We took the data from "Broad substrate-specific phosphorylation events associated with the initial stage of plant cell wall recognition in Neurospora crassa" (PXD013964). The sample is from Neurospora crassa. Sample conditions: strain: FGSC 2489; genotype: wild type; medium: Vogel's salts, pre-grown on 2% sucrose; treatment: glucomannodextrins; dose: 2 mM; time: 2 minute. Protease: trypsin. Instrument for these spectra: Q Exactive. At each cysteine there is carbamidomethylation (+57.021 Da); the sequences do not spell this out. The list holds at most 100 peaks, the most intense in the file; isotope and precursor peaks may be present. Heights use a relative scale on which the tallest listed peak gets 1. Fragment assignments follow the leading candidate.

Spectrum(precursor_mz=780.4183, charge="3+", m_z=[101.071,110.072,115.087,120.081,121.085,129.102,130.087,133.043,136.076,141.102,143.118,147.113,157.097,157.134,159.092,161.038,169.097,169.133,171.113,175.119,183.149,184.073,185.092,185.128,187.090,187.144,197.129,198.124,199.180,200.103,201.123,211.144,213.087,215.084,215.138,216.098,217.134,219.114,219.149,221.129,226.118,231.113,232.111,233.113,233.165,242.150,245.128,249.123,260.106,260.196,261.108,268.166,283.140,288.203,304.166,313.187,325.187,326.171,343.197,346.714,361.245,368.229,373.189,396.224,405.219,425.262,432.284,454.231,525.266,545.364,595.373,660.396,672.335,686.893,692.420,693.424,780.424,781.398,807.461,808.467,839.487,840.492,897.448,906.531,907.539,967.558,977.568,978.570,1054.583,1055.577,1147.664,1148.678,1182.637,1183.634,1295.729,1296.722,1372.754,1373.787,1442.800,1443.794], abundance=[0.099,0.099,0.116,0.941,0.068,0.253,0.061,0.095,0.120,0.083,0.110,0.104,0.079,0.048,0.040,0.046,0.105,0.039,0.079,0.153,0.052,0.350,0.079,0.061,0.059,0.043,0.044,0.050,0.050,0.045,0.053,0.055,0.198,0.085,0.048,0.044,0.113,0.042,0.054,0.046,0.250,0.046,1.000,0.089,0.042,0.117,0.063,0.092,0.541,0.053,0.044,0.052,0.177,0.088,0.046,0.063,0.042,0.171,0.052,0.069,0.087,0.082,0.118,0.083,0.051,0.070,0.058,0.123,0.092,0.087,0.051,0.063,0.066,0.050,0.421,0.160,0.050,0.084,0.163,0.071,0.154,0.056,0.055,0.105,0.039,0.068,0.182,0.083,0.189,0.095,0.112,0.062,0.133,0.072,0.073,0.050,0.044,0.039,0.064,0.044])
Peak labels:
y1 175.119
y2 288.203
y3 425.262
y5 595.373
y6 692.420
y6++ 346.714
y7 839.487
y8 967.558
y9 1054.583
y10 1182.637
y11 1295.729
y12 1442.800
b2 260.106
b3 373.189
b8 897.448
a1 133.043
a2 232.111
int(GL-CO) 143.118
int(GL) 171.113
int(LP-CO) 183.149
int(PD-CO) 185.092
int(QA) 200.103
int(LP) 211.144
int(PD) 213.087
int(QS) 216.098
int(FP-CO) 217.134
int(AF) 219.114
int(LQ) 242.150
int(FP) 245.128
int(PGL) 268.166
int(LQA) 313.187
int(LPD) 326.171
int(PDLQ) 454.231
int(PDLQA) 525.266
int(PDLQAF) 672.335
imm(Q) 101.071
imm(H) 110.072
imm(F) 120.081
imm(F) isotope 121.085
a2 isotope 233.113
b2 isotope 261.108
y6 isotope 693.424
y7 isotope 840.492
y9 isotope 1055.577
y10 isotope 1183.634
y11 isotope 1296.722
y12 isotope 1443.794
Top hit: CVLPDLQAFLQSQFPGLHIR
Estimated confidence: 99%
Other candidates: nothing close
Formula: C107H167N29O28S
Calculated monoisotopic mass: 2338.2256 Da
Mass error: +3.2 ppm
Intensity explained: 60%
Source protein: C2 domain-containing protein (NCU02244, Q7S435)
Residues: 468-487
Species: Neurospora crassa
Stretches of unproven order: C1-V2, P4-A8, G16-L17